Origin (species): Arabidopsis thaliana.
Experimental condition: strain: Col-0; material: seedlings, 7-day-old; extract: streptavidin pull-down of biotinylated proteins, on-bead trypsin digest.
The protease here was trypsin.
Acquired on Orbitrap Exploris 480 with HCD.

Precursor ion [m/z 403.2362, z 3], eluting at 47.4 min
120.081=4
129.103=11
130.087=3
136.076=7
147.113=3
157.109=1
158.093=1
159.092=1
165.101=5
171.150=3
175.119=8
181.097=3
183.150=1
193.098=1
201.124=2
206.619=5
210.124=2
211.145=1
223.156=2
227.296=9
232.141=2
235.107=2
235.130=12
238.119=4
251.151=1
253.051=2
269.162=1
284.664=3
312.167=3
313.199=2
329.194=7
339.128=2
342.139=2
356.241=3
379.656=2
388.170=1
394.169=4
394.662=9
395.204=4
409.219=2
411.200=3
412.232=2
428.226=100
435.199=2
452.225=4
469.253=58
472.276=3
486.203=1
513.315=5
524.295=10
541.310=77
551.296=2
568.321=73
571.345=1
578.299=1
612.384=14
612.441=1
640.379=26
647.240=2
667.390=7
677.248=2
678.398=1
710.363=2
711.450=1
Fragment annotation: y1-H2O = 157.109; y1-NH3 = 158.093; y3^2+ = 165.101; y1 = 175.119; internal-T(-18.01)P = 181.097; y4^2+ = 206.619; y2 = 232.141; y5^2+ = 235.130; internal-GT(-18.01)P = 238.119; y6^2+ = 284.664; y3-NH3 = 312.167; b3 = 313.199; y3 = 329.194; y4-NH3 = 395.204; b4-NH3 = 411.200; y4 = 412.232; b4 = 428.226; y5-NH3 = 452.225; y5 = 469.253; a5 = 513.315; b5 = 541.310; y6-NH3 = 551.296; y6 = 568.321; a6 = 612.384; b6 = 640.379; y7 = 667.390
Leading candidate: RGVDIVVGT(-18.01)PGR - 90%
Molecular formula: C52H90N18O15
Monoisotopic mass: 1206.6833 Da
Precursor mass error: +2.9 ppm
Share of listed intensity explained: 80%
Cleavages seen: 9 of 11
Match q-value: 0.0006
Neutral mass: 1206.687 Da
Order taken from the database: R1-V3